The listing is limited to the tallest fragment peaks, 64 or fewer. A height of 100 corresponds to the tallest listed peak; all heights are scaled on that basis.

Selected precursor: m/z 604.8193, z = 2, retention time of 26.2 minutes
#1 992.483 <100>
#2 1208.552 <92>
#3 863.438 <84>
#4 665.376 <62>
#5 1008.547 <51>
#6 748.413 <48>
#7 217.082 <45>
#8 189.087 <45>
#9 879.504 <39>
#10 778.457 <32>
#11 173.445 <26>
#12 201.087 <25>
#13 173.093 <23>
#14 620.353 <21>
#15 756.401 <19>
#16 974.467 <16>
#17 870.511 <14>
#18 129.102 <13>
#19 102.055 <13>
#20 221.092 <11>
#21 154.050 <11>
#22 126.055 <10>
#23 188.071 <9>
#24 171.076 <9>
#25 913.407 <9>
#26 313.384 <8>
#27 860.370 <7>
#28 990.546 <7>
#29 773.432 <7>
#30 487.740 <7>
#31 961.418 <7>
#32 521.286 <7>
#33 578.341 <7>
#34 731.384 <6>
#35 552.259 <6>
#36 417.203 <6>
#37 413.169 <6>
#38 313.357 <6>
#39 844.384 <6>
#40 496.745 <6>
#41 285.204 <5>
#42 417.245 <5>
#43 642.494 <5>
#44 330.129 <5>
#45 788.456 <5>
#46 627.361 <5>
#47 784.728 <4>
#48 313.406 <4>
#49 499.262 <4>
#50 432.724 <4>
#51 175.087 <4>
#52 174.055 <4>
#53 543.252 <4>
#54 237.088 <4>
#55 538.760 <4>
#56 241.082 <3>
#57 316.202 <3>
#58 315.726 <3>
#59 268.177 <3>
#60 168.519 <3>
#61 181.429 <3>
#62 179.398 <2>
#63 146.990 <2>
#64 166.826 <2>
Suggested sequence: AEETLSQKRF 99%
Elemental formula: C52H85N15O18
Monoisotopic mass: 1207.6197 Da
Explained intensity: 27%
Bond coverage: 5 of 9
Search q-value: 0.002
Protein: Zinc finger protein 507 (ZNF507, Q8TCN5)
Protein positions: 405-414
Assigned peaks: y4 (578.341); y5 (665.376); y6 (778.457); y7 (879.504); y8 (1008.547); b2 (201.087); b3 (330.129); y8-H2O (990.546); b4-H2O (413.169); a2 (173.093); imm E (102.055)

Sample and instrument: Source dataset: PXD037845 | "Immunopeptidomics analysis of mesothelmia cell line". The specimen is from Homo sapiens. Note that the peptides were measured with no protease digestion. These spectra were measured on Orbitrap Fusion.